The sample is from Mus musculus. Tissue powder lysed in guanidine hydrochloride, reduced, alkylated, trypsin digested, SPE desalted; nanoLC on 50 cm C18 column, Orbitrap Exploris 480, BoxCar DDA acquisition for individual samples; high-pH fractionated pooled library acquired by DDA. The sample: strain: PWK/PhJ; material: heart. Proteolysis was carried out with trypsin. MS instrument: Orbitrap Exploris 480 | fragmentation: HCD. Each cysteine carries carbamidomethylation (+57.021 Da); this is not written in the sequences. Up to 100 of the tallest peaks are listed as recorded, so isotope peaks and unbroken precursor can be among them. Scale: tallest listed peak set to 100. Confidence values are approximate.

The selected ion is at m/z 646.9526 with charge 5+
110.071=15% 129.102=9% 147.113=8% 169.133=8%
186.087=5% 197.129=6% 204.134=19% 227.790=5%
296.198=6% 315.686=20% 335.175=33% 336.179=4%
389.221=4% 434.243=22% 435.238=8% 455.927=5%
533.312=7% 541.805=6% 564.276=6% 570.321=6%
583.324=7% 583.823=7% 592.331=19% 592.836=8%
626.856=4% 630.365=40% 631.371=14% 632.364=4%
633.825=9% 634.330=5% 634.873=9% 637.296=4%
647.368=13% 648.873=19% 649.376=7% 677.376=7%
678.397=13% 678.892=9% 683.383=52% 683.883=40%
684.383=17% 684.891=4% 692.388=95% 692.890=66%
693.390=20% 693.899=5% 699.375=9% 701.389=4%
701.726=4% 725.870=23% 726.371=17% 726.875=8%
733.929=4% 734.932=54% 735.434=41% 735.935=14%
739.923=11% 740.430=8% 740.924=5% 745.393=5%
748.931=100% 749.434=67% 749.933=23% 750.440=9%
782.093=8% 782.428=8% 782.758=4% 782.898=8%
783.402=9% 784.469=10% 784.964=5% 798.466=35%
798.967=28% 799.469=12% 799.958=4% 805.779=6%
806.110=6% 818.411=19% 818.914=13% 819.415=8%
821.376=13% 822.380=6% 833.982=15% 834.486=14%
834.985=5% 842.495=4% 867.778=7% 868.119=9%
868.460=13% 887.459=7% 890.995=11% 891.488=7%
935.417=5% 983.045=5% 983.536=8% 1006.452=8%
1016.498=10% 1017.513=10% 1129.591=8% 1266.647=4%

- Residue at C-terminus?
  Lysine (K).

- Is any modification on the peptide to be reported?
  None to report.

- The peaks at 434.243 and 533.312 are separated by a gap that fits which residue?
  gap=99.069; residue=valine (V); residue mass=99.068

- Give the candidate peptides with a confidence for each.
  INRVTDRNITLSLVANPSHLEAADPVVMGK
Reliability: 0.99
Runners-up: none

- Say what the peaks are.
  y1 +K = 147.113 | y2 +G = 204.134 | y3 +M = 335.175 | y4 +V = 434.243 | y5 +V = 533.312 | y6 +P = 630.365 | y6 2+ = 315.686 | y7 +D = 745.393 | y9 +AA = 887.459 | y10 +E = 1016.498 | y11 +L = 1129.591 | y12 +H = 1266.647 | y12 2+ = 633.825 | y14 2+ +PS = 725.870 | y15 2+ +N = 782.898 | y16 2+ +A = 818.411 | b6 = 699.375 | b9 2+ +RNI = 541.805 | b10 2+ +T = 592.331 | b11 2+ +L = 648.873 | b12 2+ +S = 692.388 | b13 2+ +L = 748.931 | b14 2+ +V = 798.466 | b15 2+ +A = 833.982 | b16 2+ +N = 890.995 | b18 2+ +PS = 983.045 | b19 3+ +H = 701.389 | b21 3+ +LE = 782.093 | b22 3+ +A = 805.779 | y1-H2O = 129.102 | b10-H2O 2+ = 583.324 | b12-H2O 2+ = 683.383 | b13-H2O 2+ = 739.923 | internal-PV-CO = 169.133 | internal-AN = 186.087 | internal-PV = 197.129 | internal-PVV = 296.198 | internal-PSHL = 435.238 | internal-PSHLE = 564.276 | H immonium = 110.071 | y3 iso1 = 336.179 | b10-H2O 2+ iso1 = 583.823 | b10 2+ iso1 = 592.836 | y6 iso1 = 631.371 | y12 2+ iso1 = 634.330 | b11 2+ iso1 = 649.376 | b12-H2O 2+ iso1 = 683.883 | b12-H2O 2+ iso2 = 684.383 | b12-H2O 2+ iso3 = 684.891 | b12 2+ iso1 = 692.890 | b12 2+ iso2 = 693.390 | b19 3+ iso1 = 701.726 | y14 2+ iso1 = 726.371 | y14 2+ iso2 = 726.875 | b13-H2O 2+ iso1 = 740.430 | b13 2+ iso1 = 749.434 | b13 2+ iso2 = 749.933 | b13 2+ iso3 = 750.440 | b21 3+ iso1 = 782.428 | b21 3+ iso2 = 782.758 | y15 2+ iso1 = 783.402 | b14 2+ iso1 = 798.967 | b14 2+ iso2 = 799.469 | b22 3+ iso1 = 806.110 | y16 2+ iso1 = 818.914 | y16 2+ iso2 = 819.415 | b15 2+ iso1 = 834.486 | b15 2+ iso2 = 834.985

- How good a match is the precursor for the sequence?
  The error is +0.8 ppm, given a calculated m/z of 646.9521.

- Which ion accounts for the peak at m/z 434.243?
  m/z 434.243, ion y4, the last 4 residues (VMGK), charge 1+.